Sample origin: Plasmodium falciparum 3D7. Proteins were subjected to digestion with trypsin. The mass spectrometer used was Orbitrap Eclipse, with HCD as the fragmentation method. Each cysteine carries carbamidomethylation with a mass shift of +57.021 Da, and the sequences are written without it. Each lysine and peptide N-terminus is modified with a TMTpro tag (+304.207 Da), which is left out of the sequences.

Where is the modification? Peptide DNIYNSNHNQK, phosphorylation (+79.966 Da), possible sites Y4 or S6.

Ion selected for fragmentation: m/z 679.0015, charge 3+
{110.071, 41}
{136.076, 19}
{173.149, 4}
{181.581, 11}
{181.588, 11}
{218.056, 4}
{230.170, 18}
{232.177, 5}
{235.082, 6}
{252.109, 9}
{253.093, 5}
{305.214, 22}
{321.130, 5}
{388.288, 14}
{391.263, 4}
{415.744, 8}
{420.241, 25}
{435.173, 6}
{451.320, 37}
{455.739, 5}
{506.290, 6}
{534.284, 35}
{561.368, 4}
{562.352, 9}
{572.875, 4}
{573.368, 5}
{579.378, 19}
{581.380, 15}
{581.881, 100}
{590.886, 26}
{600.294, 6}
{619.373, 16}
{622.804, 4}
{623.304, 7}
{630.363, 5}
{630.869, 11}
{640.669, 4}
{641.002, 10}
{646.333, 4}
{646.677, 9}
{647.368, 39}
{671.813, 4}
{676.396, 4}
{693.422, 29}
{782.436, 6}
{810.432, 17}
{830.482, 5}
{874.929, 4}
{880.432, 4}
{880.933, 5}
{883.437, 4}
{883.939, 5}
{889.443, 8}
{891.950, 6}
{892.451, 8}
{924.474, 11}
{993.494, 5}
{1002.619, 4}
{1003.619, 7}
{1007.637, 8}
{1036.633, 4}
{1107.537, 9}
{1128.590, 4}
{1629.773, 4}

Looking at b4 at 810.432 and b5 at 924.474, the match is with S6, not with Y4. DNIYNS[Phospho]NHNQK, modified at S6.

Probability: 99%
Peak labels:
451.320  y1
579.378  y2
693.422  y3
830.482  y4
415.744  y4 2+
420.241  b1
534.284  b2
647.368  b3
810.432  b4
924.474  b5
561.368  y2-H2O
562.352  y2-NH3
676.396  y3-NH3
993.494  b6-H3PO4
1107.537  b7-H3PO4
622.804  b8-H3PO4 2+
506.290  a2
619.373  a3
782.436  a4
252.109  int. NH
110.071  Imm-H
136.076  Imm-Y
305.214  whole tag